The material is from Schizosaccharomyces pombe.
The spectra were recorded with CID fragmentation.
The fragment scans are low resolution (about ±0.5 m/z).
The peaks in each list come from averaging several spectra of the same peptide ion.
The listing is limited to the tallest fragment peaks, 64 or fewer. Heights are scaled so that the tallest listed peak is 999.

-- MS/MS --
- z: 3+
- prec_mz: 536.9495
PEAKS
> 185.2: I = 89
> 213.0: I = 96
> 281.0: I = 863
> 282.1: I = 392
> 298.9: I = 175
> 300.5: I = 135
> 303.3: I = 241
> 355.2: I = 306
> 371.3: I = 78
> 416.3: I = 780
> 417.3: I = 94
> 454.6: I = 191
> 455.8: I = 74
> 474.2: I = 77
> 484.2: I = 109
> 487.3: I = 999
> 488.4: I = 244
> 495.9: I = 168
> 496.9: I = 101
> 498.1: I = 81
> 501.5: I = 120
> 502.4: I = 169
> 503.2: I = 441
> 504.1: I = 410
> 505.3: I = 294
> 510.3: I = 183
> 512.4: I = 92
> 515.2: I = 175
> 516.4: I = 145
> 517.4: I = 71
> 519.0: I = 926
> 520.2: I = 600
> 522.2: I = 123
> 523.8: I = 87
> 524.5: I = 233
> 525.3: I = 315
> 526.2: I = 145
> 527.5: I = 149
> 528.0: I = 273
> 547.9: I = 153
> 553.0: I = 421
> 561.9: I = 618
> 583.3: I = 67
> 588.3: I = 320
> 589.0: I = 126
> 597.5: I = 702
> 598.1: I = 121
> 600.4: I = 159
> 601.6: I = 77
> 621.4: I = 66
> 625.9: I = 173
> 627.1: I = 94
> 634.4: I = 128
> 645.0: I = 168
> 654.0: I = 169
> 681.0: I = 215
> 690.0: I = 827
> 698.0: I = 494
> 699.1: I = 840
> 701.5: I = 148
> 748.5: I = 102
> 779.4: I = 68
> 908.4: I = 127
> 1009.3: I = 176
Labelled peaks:
m/z 185.2: a2
m/z 213.0: b2
m/z 303.3: y2
m/z 371.3: a4
m/z 416.3: y3
m/z 417.3: y3 13C
m/z 454.6: b8^2
m/z 487.3: y4
m/z 488.4: y4 13C
m/z 553.0: b10-18^2
m/z 561.9: b10^2
m/z 583.3: y5-17
m/z 597.5: b11^2
m/z 600.4: y5
m/z 601.6: y5 13C
m/z 634.4: y11^2
m/z 645.0: b12-18^2
m/z 654.0: b12^2
m/z 699.1: y12^2
m/z 701.5: y6
m/z 748.5: y13^2
m/z 779.4: b7
m/z 908.4: b8
m/z 1009.3: b9
Proposed sequence: LVEGHNEETLALQR, probability 99%
Molecular formula: C68H113N21O24; Matched intensity: 40%; Bond coverage: 9 of 13; Protein match: Microtubule protein alp7 (alp7, Q9URY2); Organism: Schizosaccharomyces pombe; Order not fixed by the main ion series: G4-E7, Q13-R14